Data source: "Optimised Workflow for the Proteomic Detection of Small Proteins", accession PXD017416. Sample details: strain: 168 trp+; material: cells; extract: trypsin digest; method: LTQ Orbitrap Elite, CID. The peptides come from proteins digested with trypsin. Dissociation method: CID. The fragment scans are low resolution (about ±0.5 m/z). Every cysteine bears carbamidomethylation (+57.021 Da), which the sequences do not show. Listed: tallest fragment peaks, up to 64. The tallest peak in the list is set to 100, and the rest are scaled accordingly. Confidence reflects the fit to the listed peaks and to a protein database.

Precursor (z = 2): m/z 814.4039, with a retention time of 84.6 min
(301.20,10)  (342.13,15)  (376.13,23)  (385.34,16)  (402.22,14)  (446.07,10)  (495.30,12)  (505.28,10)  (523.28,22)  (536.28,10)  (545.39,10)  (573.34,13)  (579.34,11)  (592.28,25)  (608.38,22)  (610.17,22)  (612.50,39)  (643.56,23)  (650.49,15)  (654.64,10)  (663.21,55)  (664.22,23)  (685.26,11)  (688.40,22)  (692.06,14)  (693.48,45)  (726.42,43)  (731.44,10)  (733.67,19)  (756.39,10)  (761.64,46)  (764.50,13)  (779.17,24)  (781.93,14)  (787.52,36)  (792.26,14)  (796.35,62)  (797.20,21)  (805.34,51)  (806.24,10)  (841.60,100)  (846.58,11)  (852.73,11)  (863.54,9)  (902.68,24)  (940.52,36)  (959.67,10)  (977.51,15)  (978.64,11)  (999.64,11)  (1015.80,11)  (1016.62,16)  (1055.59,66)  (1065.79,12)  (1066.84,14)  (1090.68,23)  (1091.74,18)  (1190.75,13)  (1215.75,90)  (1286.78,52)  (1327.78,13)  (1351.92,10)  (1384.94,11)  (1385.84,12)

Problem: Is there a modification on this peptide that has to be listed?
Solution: The answer is no.

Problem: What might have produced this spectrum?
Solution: LEVACDVDNPLTGPK
Estimated confidence: 99%

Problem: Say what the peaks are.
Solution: y8 841.60; y11 1215.75; y10 1055.59; y12 1286.78; p-H2O++ 805.34; y13++ 693.48; y7 726.42; y6 612.50; b7 787.52; y9 940.52; b8 902.68; y11++ 608.38; b6 688.40; a4 or y4-NH3 385.34; b9 1016.62; b3 342.13; y4 402.22; b5 573.34; b12 1327.78; y13 1385.84; b13 1384.94; y3 301.20; a5 545.39

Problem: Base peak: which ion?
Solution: At m/z 841.60 the ion is y8, which denotes the last 8 residues (DNPLTGPK), charge 1+.